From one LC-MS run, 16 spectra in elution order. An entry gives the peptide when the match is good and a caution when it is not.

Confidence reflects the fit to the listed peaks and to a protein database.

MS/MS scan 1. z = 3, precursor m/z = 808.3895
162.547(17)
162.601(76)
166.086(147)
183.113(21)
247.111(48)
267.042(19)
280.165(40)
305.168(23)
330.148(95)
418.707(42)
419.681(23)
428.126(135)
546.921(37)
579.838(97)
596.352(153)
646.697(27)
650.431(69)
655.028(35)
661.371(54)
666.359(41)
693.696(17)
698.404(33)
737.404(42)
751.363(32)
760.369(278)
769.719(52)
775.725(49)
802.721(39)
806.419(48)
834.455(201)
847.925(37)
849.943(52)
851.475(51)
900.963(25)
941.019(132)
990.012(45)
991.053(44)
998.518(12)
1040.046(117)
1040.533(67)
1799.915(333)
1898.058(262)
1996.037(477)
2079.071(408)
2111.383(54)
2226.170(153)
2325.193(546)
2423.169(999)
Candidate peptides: unassigned

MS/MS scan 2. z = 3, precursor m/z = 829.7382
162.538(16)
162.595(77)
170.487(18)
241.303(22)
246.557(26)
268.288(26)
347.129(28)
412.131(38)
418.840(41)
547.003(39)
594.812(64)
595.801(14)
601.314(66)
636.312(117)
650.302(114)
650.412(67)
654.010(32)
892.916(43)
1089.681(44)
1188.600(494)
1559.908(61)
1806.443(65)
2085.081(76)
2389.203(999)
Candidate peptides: no confident match

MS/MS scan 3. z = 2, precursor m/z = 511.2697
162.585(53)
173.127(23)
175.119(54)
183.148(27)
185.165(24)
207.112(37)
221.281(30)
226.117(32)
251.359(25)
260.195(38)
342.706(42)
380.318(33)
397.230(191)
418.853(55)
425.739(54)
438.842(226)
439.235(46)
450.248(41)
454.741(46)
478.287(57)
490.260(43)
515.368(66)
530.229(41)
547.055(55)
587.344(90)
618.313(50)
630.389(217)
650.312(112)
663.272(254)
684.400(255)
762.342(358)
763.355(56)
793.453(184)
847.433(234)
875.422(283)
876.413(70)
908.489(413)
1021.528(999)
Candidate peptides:
1) [+42.0106]-ADYDRVLK: 98%
Bond coverage: 7 of 7
Ion assignments: [(260.195, "y2"), (397.230, "y6^2"), (454.741, "y7^2"), (515.368, "y4"), (630.389, "y5"), (663.272, "b5"), (762.342, "b6"), (793.453, "y6"), (875.422, "b7"), (908.489, "y7"), (1021.528, "precursor")]

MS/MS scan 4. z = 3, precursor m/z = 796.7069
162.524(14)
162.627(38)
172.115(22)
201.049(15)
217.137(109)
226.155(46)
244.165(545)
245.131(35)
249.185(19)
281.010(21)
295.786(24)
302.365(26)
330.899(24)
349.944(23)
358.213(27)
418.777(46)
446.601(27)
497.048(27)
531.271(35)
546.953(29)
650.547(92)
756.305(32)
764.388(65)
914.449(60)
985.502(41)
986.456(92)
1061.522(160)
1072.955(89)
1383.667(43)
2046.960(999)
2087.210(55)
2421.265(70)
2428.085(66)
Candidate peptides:
1) MIIS[+79.9663]PERHDPFADGGKTPDPK: 90%
Bond coverage: 5 of 20
Ion assignments: [(217.137, "a2"), (226.155, "y2-H2O"), (244.165, "y2"), (245.131, "b2"), (358.213, "b3"), (531.271, "b9-H3PO4^2"), (914.449, "y9"), (985.502, "y10"), (1061.522, "b9-H3PO4"), (2046.960, "b19-H3PO4")]

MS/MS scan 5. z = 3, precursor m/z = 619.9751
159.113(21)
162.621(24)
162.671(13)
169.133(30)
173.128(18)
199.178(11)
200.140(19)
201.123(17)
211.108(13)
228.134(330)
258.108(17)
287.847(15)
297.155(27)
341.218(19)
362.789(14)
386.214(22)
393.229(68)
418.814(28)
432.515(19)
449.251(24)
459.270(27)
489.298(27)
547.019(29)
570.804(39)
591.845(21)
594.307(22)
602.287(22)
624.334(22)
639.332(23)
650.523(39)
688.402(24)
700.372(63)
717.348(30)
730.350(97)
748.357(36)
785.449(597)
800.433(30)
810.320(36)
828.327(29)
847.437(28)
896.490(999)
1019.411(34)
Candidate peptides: not identified

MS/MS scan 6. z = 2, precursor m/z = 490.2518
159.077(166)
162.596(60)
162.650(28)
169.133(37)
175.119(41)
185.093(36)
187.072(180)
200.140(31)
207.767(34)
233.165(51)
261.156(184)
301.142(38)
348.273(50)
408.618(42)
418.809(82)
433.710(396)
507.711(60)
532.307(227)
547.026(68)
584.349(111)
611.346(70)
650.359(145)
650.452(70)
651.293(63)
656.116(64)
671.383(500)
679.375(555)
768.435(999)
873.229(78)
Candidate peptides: unknown

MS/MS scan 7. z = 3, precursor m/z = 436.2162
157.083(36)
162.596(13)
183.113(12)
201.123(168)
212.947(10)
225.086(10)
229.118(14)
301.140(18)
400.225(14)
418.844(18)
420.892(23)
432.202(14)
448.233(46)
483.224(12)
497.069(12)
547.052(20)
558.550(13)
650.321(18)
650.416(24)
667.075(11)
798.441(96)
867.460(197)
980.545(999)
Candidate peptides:
1) DLIS[+79.9663]PLRPC[+57.0215]R: 70%
2) another sequence or form: 30%
Ion assignments: [(201.123, "a2"), (229.118, "b2"), (432.202, "y3"), (483.224, "y7^2"), (798.441, "y6"), (867.460, "y7-H3PO4"), (980.545, "y8-H3PO4")]

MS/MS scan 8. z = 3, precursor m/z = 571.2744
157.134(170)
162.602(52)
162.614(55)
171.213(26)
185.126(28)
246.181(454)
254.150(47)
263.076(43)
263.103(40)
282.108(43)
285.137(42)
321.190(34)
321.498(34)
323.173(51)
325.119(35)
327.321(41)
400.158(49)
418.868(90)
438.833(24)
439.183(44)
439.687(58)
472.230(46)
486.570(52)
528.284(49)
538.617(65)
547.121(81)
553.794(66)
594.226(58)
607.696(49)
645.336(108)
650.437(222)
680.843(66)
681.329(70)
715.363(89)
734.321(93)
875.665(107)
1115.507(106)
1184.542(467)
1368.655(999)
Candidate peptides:
1) AIS[+79.9663]PDKEVFHFDVK: 65%
2) another sequence or form: 35%
Ion assignments: [(157.134, "a2"), (185.126, "b2"), (246.181, "y2"), (254.150, "b3-H3PO4"), (263.103, "int FD"), (285.137, "int FH"), (323.173, "y5^2"), (400.158, "int HFD"), (538.617, "precursor-H3PO4^3"), (553.794, "b10-H3PO4^2"), (645.336, "y5"), (680.843, "y11^2"), (715.363, "y12-H3PO4^2"), (1368.655, "b12-H3PO4")]

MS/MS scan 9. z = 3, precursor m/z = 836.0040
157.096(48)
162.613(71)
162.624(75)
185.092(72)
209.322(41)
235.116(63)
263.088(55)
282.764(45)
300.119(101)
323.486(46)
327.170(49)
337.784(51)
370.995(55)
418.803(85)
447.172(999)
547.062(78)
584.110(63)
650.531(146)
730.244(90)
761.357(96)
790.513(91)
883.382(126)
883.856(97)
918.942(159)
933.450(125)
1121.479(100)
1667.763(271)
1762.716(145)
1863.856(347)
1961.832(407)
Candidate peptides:
1) HPDFRES[+79.9663]TRVS[+79.9663]FEDPVPSDE: 30%
2) HPDFREST[+79.9663]RVS[+79.9663]FEDPVPSDE: 15%
3) HPDFRES[+79.9663]T[+79.9663]RVSFEDPVPSDE: 10%
4) another sequence or form: 45%
These differ only in where the modification sits.
Ion assignments under the best match: [(235.116, "b2"), (263.088, "y2"), (300.119, "int PSD"), (447.172, "y4"), (883.382, "b14-H3PO4^2"), (1961.832, "b16-H3PO4")]

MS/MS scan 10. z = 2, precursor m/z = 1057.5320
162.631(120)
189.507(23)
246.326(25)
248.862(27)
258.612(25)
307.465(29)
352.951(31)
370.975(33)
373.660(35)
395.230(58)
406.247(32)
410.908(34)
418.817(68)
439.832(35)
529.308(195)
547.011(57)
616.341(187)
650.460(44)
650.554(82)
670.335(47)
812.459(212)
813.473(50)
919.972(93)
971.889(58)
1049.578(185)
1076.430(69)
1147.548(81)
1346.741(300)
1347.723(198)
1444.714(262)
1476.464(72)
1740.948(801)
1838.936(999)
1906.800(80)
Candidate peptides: unknown

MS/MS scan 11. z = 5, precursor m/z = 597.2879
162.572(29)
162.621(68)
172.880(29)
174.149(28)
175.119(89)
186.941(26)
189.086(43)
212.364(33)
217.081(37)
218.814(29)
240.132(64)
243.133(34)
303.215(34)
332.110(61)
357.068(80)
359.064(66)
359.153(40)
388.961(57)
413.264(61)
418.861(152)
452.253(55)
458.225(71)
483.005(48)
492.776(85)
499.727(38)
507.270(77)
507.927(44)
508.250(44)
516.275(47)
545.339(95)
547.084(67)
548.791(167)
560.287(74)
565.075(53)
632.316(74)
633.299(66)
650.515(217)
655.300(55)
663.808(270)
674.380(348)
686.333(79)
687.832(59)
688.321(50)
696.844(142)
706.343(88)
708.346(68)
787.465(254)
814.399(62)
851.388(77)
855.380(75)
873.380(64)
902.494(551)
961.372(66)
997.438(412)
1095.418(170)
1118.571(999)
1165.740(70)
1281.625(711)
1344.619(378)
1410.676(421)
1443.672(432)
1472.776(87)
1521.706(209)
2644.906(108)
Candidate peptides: no confident match

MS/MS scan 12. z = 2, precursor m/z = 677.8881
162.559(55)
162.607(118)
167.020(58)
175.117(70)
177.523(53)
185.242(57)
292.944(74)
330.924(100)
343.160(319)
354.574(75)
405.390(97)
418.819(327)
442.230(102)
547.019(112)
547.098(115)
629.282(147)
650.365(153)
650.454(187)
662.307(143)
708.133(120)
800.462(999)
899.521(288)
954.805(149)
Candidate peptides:
1) LDNLVAILDVNR: 85%
2) another sequence or form: 15%
Bond coverage: 4 of 11
Ion assignments: [(175.117, "y1"), (343.160, "b3"), (442.230, "int DNLV"), (800.462, "y7"), (899.521, "y8")]

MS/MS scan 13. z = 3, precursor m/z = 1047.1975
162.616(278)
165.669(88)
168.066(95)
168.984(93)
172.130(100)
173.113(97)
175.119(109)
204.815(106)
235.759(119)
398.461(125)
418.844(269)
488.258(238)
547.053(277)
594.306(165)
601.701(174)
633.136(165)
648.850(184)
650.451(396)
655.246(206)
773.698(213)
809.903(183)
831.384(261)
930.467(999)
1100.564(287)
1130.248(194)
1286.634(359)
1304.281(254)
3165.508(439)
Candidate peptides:
1) EKEVQSLQSQALALAQEDAGIVEVDGQQR: 60%
2) another sequence or form: 40%
Ion assignments: [(175.119, "y1"), (488.258, "y4"), (930.467, "y8"), (1100.564, "y10"), (1286.634, "y12")]

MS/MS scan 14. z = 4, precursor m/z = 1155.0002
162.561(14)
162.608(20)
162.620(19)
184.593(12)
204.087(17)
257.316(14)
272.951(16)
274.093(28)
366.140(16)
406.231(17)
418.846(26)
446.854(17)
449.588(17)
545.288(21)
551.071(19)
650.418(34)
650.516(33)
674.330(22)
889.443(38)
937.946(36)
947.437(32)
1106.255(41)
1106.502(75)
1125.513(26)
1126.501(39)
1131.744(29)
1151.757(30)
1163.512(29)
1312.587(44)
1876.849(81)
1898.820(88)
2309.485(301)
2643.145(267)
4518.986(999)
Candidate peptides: no confident match

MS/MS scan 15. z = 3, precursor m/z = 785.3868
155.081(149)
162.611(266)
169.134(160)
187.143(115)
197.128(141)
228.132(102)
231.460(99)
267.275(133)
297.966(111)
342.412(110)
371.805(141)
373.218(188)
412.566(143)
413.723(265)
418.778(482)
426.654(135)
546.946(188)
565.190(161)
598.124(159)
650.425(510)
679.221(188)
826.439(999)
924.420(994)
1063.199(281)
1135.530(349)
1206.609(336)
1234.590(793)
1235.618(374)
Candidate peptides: unknown

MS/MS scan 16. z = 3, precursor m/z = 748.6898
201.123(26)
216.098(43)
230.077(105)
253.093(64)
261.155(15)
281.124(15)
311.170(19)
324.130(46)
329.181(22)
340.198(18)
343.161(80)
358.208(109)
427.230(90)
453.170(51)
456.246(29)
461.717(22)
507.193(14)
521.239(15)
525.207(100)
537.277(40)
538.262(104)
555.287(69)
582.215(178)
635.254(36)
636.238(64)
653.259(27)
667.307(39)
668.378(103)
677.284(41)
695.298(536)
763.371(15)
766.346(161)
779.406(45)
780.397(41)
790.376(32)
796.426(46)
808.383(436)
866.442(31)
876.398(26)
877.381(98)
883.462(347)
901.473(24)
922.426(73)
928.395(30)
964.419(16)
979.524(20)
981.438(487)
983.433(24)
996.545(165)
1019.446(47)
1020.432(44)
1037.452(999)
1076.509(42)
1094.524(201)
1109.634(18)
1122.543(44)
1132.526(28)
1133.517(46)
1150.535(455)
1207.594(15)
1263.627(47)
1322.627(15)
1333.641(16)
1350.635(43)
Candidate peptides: unassigned

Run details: Sample organism: Carassius carassius. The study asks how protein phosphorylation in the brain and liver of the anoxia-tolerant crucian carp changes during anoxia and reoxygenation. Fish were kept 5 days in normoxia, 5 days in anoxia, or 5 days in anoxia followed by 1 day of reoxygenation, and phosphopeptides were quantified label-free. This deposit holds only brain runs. Recorded for this sample: material: brain; extract: phosphopeptides (TiO2 enrichment). Protein digestion was performed with trypsin. Spectrometer: Q Exactive.